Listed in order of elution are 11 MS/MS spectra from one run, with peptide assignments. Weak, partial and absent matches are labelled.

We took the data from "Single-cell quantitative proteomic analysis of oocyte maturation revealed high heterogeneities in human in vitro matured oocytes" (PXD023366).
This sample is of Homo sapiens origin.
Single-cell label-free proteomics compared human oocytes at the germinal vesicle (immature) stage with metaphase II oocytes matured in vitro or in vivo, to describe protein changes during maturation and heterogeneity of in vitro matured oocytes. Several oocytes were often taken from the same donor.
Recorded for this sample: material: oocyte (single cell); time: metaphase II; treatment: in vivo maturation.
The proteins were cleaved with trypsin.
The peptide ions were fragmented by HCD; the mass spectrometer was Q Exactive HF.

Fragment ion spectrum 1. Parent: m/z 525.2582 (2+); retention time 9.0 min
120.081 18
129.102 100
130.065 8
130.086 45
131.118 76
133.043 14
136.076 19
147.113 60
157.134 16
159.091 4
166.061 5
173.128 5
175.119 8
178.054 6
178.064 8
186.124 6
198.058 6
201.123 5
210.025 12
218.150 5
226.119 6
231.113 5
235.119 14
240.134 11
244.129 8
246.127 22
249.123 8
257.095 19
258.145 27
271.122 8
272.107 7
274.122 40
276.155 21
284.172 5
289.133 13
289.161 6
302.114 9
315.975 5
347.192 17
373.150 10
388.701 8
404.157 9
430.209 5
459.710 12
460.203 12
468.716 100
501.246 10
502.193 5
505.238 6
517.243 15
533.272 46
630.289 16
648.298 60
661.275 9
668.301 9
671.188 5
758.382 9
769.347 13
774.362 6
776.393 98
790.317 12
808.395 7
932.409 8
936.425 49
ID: LC(+57.02)KDWAEK, 99%
Modified residues: carbamidomethylation on C2
Labelled peaks: 129.102 is y1-H2O, 468.716 is y7^2, 776.393 is y6, 648.298 is y5, 147.113 is y1, 936.425 is y7, 533.272 is y4, 130.086 is y1-NH3, 274.122 is b2, 258.145 is y2-H2O, 246.127 is a2, 276.155 is y2, 347.192 is y3, 630.289 is y5-H2O, 517.243 is b4, 133.043 is C(cam) immonium, 289.133 is int C(+57.02)K, 460.203 is y7-NH3^2, 459.710 is y7-H2O^2, 373.150 is int DWA, 501.246 is int KDWA, 302.114 is int DW, 758.382 is y6-H2O, 404.157 is int C(+57.02)KD, 244.129 is int KD, 388.701 is y6^2, 774.362 is b6, 502.193 is int DWAE, 430.209 is int KDW, 159.091 is W immonium

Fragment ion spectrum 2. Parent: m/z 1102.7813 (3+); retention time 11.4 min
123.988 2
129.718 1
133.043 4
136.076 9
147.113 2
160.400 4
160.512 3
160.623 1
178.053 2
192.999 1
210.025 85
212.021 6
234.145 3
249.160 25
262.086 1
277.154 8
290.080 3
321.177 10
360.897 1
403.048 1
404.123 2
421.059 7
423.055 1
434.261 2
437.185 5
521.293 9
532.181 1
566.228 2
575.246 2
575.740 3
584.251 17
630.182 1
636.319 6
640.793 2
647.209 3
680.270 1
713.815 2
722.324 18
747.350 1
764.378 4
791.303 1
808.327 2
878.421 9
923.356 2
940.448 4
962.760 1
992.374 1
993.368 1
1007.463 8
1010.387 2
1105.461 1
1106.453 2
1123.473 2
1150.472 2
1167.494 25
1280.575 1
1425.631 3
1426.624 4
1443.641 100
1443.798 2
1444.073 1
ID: none found

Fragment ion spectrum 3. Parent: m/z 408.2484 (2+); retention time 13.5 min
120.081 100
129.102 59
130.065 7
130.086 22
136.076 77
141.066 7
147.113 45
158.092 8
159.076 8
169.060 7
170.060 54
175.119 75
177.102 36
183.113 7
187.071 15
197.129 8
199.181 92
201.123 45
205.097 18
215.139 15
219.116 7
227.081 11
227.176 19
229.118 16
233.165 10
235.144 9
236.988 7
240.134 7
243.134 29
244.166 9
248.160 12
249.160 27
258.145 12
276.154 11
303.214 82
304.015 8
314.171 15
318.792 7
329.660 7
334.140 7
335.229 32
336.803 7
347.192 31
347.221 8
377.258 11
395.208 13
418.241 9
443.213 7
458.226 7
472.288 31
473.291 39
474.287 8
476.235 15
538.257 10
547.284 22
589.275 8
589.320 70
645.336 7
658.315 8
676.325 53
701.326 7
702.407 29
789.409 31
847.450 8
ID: IILEAEK, 50%; alternatively LLLEAEK, 50%
These differ only by I and L, which have the same mass.
Labelled peaks (top candidate): 199.181 is a2, 589.320 is y5, 129.102 is y1-H2O, 147.113 is y1, 347.192 is y3, 702.407 is y6, 130.086 is y1-NH3, 227.176 is b2, 314.171 is int LEA, 476.235 is y4, 258.145 is y2-H2O, 276.154 is y2, 458.226 is y4-H2O, 443.213 is int LEAE

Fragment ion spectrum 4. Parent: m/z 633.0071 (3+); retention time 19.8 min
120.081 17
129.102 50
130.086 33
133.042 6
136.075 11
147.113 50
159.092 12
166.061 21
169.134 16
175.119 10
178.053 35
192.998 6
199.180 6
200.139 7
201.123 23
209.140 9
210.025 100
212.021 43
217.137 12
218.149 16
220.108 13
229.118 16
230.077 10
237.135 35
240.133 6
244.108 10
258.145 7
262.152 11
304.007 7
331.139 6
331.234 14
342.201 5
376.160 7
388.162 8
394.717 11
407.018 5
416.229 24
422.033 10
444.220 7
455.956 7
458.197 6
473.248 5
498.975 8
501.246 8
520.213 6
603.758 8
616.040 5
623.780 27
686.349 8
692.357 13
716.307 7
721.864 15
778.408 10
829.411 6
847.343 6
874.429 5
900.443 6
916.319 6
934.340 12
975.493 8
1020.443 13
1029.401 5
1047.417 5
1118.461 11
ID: EVIIAKDEVAHTVTESR, 90%
Modified residues: none
Labelled peaks: 201.123 is a2, 229.118 is b2, 721.864 is y13^2, 692.357 is y6, 262.152 is y2, 778.408 is y14^2, 175.119 is y1, 686.349 is y12^2, 829.411 is y7, 900.443 is y8, 342.201 is b3

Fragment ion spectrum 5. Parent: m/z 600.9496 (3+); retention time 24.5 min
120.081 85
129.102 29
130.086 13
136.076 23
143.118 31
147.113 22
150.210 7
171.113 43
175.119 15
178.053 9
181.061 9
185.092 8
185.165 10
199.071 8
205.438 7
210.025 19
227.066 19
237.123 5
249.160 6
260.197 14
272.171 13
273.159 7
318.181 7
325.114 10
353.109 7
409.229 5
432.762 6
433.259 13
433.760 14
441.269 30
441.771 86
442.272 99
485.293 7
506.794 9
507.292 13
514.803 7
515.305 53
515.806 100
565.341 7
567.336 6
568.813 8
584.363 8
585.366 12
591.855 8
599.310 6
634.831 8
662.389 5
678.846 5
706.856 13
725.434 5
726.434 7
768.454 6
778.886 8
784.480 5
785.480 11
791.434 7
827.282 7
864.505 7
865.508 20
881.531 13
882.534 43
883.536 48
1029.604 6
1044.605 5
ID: EDGSGSAYDKESMAIIK, 90%
Modified residues: none
Labelled peaks: 129.102 is y1-H2O, 136.076 is Y immonium, 147.113 is y1, 227.066 is b2-H2O, 260.197 is y2, 706.856 is y13^2, 130.086 is y1-NH3, 778.886 is y15^2, 634.831 is y11^2, 791.434 is y7, 599.310 is y10^2, 662.389 is y6

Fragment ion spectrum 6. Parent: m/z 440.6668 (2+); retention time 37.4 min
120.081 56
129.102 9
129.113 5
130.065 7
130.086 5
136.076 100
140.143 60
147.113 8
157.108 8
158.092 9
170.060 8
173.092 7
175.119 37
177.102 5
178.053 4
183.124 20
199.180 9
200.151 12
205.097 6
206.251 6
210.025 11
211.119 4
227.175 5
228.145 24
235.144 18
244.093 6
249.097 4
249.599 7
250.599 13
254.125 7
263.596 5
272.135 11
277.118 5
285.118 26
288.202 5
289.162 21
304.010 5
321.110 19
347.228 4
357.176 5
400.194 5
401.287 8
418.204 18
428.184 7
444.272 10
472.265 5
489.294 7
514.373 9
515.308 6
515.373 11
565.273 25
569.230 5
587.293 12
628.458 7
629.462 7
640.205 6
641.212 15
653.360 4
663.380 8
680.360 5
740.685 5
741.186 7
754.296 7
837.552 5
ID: no reliable match

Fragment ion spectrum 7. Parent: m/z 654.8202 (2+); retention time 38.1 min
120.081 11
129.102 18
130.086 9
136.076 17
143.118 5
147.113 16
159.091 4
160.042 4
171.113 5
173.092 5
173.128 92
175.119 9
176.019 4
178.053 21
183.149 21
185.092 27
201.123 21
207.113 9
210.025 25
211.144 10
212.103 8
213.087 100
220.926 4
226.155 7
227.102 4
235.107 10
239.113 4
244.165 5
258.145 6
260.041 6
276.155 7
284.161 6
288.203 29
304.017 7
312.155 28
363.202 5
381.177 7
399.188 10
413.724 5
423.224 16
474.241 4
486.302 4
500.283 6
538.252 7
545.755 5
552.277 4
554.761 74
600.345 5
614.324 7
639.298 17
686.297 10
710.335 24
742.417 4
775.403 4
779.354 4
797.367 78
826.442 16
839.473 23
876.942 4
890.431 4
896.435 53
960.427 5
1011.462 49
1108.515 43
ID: SLPDVSATDFEK, 99%
Modified residues: none
Labelled peaks: 213.087 is int PD, 173.128 is a2, 797.367 is y7, 554.761 is y10^2, 896.435 is y8, 1011.462 is y9, 1108.515 is y10, 312.155 is int PDV, 185.092 is int PD-CO, 710.335 is y6, 201.123 is b2, 129.102 is y1-H2O, 639.298 is y5, 147.113 is y1, 423.224 is y3, 120.081 is F immonium, 399.188 is y7^2, 130.086 is y1-NH3, 276.155 is y2, 538.252 is y4, 258.145 is y2-H2O, 545.755 is y10-H2O^2, 173.092 is int AT, 779.354 is y7-H2O
Probably co-isolated: PLENLEEEGLPKNPDLR, charge 3, m/z 655.02; its peaks: 175.119 is y1, 211.144 is b2, 288.203 is y2, 500.283 is y4, 614.324 is y5, 742.417 is y6, 839.473 is y7

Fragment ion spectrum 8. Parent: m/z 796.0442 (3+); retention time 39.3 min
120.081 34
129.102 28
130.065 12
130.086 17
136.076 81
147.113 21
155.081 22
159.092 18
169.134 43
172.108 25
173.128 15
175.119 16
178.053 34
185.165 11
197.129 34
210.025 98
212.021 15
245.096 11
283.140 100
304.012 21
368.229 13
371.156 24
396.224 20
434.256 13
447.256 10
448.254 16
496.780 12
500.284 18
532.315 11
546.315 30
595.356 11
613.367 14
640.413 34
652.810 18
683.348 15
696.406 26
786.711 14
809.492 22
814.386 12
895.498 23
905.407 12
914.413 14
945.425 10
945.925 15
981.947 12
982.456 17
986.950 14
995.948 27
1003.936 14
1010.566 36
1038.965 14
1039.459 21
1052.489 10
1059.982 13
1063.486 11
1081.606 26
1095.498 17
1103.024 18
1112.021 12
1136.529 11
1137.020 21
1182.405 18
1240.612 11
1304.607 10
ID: not identified

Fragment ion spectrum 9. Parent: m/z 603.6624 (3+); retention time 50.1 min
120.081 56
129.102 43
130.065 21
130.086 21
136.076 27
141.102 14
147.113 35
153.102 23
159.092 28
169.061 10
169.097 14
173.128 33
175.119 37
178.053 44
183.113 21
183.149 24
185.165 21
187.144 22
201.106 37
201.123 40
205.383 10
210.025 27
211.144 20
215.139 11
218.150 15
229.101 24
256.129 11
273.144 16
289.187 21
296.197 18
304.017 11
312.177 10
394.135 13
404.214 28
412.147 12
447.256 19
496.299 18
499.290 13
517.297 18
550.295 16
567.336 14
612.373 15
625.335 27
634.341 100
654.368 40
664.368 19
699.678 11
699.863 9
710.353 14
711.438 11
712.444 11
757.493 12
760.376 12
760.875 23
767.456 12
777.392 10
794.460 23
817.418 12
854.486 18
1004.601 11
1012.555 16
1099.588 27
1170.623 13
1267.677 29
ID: LSLPMPASGTSLSAAIHR, 99%
Modified residues: none
Labelled peaks: 634.341 is y13^2, 201.123 is b2, 654.368 is y6, 175.119 is y1, 173.128 is a2, 1267.677 is y13, 1099.588 is y11, 625.335 is y13-H2O^2, 183.113 is b2-H2O, 296.197 is b3-H2O, 854.486 is y8, 496.299 is y4, 550.295 is y11^2, 1012.555 is y10, 567.336 is y5, 1170.623 is y12, 767.456 is y7, 256.129 is int PAS, 312.177 is y2, 699.863 is y14^2

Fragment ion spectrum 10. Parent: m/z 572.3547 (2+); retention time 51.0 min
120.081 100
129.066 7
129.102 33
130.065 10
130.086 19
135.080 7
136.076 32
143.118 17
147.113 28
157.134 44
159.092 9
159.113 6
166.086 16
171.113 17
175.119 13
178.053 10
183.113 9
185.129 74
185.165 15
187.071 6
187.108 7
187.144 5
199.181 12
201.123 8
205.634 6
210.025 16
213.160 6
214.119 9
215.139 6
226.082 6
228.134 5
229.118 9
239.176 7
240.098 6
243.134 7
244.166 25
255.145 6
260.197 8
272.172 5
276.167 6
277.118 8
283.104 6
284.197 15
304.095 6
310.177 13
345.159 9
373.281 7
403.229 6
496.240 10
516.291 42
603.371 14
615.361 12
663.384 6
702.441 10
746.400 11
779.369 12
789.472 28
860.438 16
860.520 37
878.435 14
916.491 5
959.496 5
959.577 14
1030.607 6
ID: LAVASVTEILK, 99%
Modified residues: none
Labelled peaks: 185.129 is b2, 157.134 is a2, 129.102 is y1-H2O, 147.113 is y1, 789.472 is y7, 130.086 is y1-NH3, 284.197 is b3, 959.577 is y9, 603.371 is y5, 702.441 is y6, 260.197 is y2, 373.281 is y3, 1030.607 is y10

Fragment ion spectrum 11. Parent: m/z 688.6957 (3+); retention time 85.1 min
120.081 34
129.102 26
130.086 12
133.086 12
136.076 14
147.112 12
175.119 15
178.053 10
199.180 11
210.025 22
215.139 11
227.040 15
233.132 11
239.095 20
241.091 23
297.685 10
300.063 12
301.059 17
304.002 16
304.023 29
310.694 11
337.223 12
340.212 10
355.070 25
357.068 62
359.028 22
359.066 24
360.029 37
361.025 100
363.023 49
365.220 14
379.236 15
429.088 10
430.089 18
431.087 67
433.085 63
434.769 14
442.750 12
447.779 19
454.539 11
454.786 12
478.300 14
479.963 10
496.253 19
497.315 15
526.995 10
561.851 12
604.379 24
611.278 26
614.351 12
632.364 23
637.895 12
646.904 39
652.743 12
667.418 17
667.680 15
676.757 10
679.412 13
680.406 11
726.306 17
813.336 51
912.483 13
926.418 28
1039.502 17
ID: M(+15.99)TVSLPGPILLLSDDSSFR, 85%; alternatively something unlisted, 15%
Modified residues: oxidation on M1
Labelled peaks: 813.336 is y7, 120.081 is F immonium, 926.418 is y8, 611.278 is y5, 496.253 is y4, 1039.502 is y9, 726.306 is y6, 175.119 is y1, 912.483 is b9